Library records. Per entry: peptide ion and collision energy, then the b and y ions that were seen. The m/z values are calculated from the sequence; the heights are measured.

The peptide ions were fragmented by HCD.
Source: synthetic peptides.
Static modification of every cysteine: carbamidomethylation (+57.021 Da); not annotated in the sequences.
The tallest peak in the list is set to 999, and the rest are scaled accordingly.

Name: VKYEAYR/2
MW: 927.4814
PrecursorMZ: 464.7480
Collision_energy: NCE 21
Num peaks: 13
175.119 17 y(1)+
228.171 329 b(2)+
338.182 15 y(2)+
351.166 10 y(5)++
391.234 50 b(3)+
409.219 55 y(3)+
415.214 369 y(6)++
520.277 14 b(4)+
538.262 128 y(4)+
591.314 6 b(5)+
701.325 999 y(5)+
754.377 6 b(6)+
829.420 23 y(6)+

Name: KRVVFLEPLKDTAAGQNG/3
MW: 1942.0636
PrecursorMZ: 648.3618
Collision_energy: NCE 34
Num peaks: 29
190.082 866 y(2)+
285.203 85 b(2)+
315.708 76 b(5)++
318.141 63 y(3)+
372.250 176 b(6)++
375.162 55 y(4)+
384.272 54 b(3)+
436.771 336 b(7)++
446.199 23 y(5)+
483.340 263 b(4)+
485.298 210 b(8)++
536.275 46 y(11)++
541.840 48 b(9)++
605.887 45 b(10)++
630.409 284 b(5)+
663.401 113 b(11)++
713.924 101 b(12)++
743.493 374 b(6)+
749.443 269 b(13)++
784.962 250 b(14)++
813.472 172 b(15)++
861.406 28 y(9)+
872.535 999 b(7)+
877.502 177 b(16)++
907.992 20 y(17)++
969.588 18 b(8)+
1071.543 64 y(11)+
1082.672 209 b(9)+
1210.767 21 b(10)+

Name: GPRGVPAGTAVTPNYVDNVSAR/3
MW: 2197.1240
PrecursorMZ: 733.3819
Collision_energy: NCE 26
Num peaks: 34
175.119 16 y(1)+
246.156 18 y(2)+
333.188 61 y(3)+
397.219 115 b(9)++
432.257 20 y(4)+
432.738 457 b(10)++
467.272 59 b(5)+
482.272 257 b(11)++
519.254 7 y(9)++
532.796 511 b(12)++
546.299 77 y(5)+
567.781 619 y(10)++
581.322 6 b(13)++
618.304 256 y(11)++
635.362 22 b(7)+
638.344 8 b(14)++
661.326 131 y(6)+
667.839 8 y(12)++
692.384 32 b(8)+
719.875 46 b(15)++
760.395 145 y(7)+
769.410 15 b(16)++
793.432 69 b(9)+
864.469 260 b(10)+
923.458 116 y(8)+
933.479 11 b(19)++
963.537 214 b(11)+
976.995 7 b(20)++
1037.501 79 y(9)+
1064.585 325 b(12)+
1134.554 999 y(10)+
1235.601 251 y(11)+
1334.670 43 y(12)+
1405.707 10 y(13)+

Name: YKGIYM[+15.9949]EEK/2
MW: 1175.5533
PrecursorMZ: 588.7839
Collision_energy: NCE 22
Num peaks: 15
276.155 48 y(2)+
292.166 442 b(2)+
349.187 22 b(3)+
405.198 21 y(3)+
462.271 94 b(4)+
507.252 218 y(8)++
552.233 44 y(4)+
625.334 21 b(5)+
715.297 200 y(5)+
772.370 13 b(6)+
828.381 45 y(6)+
885.402 999 y(7)+
901.412 49 b(7)+
1013.497 10 y(8)+
1030.455 89 b(8)+

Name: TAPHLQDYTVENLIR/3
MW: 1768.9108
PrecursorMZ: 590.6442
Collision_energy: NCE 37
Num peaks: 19
173.092 170 b(2)+
175.119 301 y(1)+
288.203 169 y(2)+
401.287 118 y(3)+
407.204 115 b(4)+
515.330 470 y(4)+
520.288 93 b(5)+
644.373 999 y(5)+
648.346 75 b(6)+
743.441 609 y(6)+
750.894 28 y(12)++
763.373 243 b(7)+
844.489 382 y(7)+
926.437 101 b(8)+
1007.552 84 y(8)+
1027.484 65 b(9)+
1122.579 43 y(9)+
1250.638 97 y(10)+
1363.722 115 y(11)+

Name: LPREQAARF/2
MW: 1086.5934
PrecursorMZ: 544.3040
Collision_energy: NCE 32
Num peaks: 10
166.086 606 y(1)+
322.187 137 y(2)+
439.236 226 y(7)++
461.764 999 b(8)++
487.762 467 y(8)++
496.288 146 b(4)+
592.320 241 y(5)+
695.383 238 b(6)+
721.363 405 y(6)+
766.421 439 b(7)+

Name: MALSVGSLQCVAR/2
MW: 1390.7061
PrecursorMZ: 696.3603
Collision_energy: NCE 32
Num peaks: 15
175.119 285 y(1)+
203.085 481 b(2)+
246.156 71 y(2)+
316.169 198 b(3)+
403.201 95 b(4)+
502.269 35 b(5)+
505.255 99 y(4)+
559.291 39 b(6)+
633.314 183 y(5)+
746.398 136 y(6)+
833.430 217 y(7)+
890.451 999 y(8)+
989.520 235 y(9)+
1076.552 413 y(10)+
1189.636 88 y(11)+

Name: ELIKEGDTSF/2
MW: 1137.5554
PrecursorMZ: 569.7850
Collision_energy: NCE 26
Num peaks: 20
166.086 999 y(1)+
243.134 260 b(2)+
253.118 518 y(2)+
354.166 47 y(3)+
356.218 43 b(3)+
443.729 14 b(8)++
448.722 37 y(8)++
484.313 10 b(4)+
487.245 21 b(9)++
505.264 17 y(9)++
526.214 22 y(5)+
613.356 28 b(5)+
655.257 66 y(6)+
670.377 17 b(6)+
783.352 420 y(7)+
785.404 62 b(7)+
886.452 134 b(8)+
896.436 400 y(8)+
973.484 194 b(9)+
1009.520 22 y(9)+

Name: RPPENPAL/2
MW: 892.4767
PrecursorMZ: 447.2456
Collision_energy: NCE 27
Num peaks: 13
132.102 61 y(1)+
203.139 6 y(2)+
240.632 6 b(4)++
254.161 16 b(2)+
297.653 110 b(5)++
300.192 63 y(3)+
346.180 212 b(6)++
381.698 67 b(7)++
414.235 3 y(4)+
480.257 42 b(4)+
594.299 999 b(5)+
737.383 2 y(7)+
762.389 156 b(7)+

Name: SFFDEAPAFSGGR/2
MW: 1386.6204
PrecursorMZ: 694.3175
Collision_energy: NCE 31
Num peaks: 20
175.119 19 y(1)+
232.140 6 y(2)+
235.108 259 b(2)+
289.162 28 y(3)+
346.180 40 y(7)++
376.194 67 y(4)+
381.698 7 y(8)++
382.176 32 b(3)+
497.203 37 b(4)+
523.262 41 y(5)+
577.267 5 y(11)++
594.299 41 y(6)+
626.246 15 b(5)+
691.352 999 y(7)+
697.283 16 b(6)+
762.389 312 y(8)+
865.373 3 b(8)+
891.432 186 y(9)+
1006.459 252 y(10)+
1153.527 149 y(11)+

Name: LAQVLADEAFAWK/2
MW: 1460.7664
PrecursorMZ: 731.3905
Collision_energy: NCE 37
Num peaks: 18
147.113 206 y(1)+
185.128 466 b(2)+
313.187 999 b(3)+
333.192 612 y(2)+
404.229 461 y(3)+
412.255 178 b(4)+
469.224 5 y(8)++
525.340 19 b(5)+
551.298 299 y(4)+
596.377 6 b(6)+
622.335 172 y(5)+
751.377 152 y(6)+
866.404 187 y(7)+
937.441 321 y(8)+
1050.526 273 y(9)+
1149.594 102 y(10)+
1277.652 7 y(11)+
1348.690 8 y(12)+

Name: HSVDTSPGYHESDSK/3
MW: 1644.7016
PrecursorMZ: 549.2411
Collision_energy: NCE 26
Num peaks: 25
147.113 94 y(1)+
225.098 88 b(2)+
234.145 836 y(2)+
324.167 30 b(3)+
351.656 61 y(6)++
436.204 28 y(4)+
439.194 75 b(4)+
510.225 228 y(9)++
541.239 102 b(10)++
553.741 21 y(10)++
565.246 96 y(5)+
604.265 63 y(11)++
605.760 73 b(11)++
627.273 89 b(6)+
661.778 120 y(12)++
702.305 118 y(6)+
706.789 999 b(13)++
711.313 107 y(13)++
750.305 85 b(14)++
754.829 196 y(14)++
781.348 60 b(8)+
865.369 17 y(7)+
922.390 28 y(8)+
944.411 81 b(9)+
1019.443 132 y(9)+